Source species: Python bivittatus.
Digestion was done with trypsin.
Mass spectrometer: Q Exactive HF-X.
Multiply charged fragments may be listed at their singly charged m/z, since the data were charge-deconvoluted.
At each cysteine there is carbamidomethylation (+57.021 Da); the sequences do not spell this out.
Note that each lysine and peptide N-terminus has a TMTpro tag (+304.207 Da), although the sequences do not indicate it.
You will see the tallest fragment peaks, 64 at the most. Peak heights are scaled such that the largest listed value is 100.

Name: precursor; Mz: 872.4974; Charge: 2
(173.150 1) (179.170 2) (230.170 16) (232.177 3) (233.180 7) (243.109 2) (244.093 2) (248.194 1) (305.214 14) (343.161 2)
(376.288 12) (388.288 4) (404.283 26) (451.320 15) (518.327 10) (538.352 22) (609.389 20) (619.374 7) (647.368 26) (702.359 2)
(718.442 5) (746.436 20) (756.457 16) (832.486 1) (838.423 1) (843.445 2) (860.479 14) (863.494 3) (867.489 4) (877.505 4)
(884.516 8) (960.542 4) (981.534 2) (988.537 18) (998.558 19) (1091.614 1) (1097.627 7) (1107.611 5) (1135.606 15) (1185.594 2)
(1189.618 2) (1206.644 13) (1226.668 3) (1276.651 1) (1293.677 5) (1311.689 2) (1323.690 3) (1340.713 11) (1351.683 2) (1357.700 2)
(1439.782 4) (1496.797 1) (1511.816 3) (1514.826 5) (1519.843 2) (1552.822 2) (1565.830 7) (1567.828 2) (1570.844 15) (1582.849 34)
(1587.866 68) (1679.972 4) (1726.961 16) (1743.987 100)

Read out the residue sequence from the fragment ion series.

At charge 2+, a precursor m/z of 872.4974 gives a neutral mass of 1742.980 Da.

y ions in order from the C-terminus, measured from water plus a proton (19.018):
y1 451.320: +432.302 = K(+304.21)
y2 538.352: +87.032 = S
y3 609.389: +71.037 = A
y4 756.457: +147.068 = F
y5 884.516: +128.059 = Q
y6 998.558: +114.042 = N
y7 1097.627: +99.069 = V
y8 1226.668: +129.041 = E
y9 1340.713: +114.045 = N
The whole peptide (MH+) lies 403.27 above the last y ion, matching V with the terminal +304.21

Here is the b series, read from the N-terminus and starting from a proton (1.007):
b1 404.283: +403.276 = V with the terminal +304.21
b2 518.327: +114.044 = N
b3 647.368: +129.041 = E
b4 746.436: +99.068 = V
b5 860.479: +114.043 = N
b6 988.537: +128.058 = Q
b7 1135.606: +147.069 = F
b8 1206.644: +71.038 = A
b9 1293.677: +87.033 = S
From the last b ion to the whole peptide (MH+ - H2O): 432.30 = K(+304.21)

Record: peptide VNEVNQFASK, matched; mass 1742.981 Da, calculated.

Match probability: 99%
Fragment matches: 243.109 (int(NQ)); 244.093 (int(NE)); 305.214 (tag ion); 343.161 (int(NEV)); 376.288 (a1); 404.283 (b1); 451.320 (y1); 518.327 (b2); 538.352 (y2); 609.389 (y3); 619.374 (a3); 647.368 (b3); 718.442 (a4); 746.436 (b4); 756.457 (y4); 832.486 (a5); 843.445 (b5-NH3); 860.479 (b5); 863.494 (p-H2O²⁺); 867.489 (y5-NH3); 884.516 (y5); 960.542 (a6); 981.534 (y6-NH3); 988.537 (b6); 998.558 (y6); 1097.627 (y7); 1107.611 (a7); 1135.606 (b7); 1189.618 (b8-NH3); 1206.644 (b8); 1226.668 (y8); 1276.651 (b9-NH3); 1293.677 (b9); 1323.690 (y9-NH3); 1340.713 (y9); 1743.987 (p)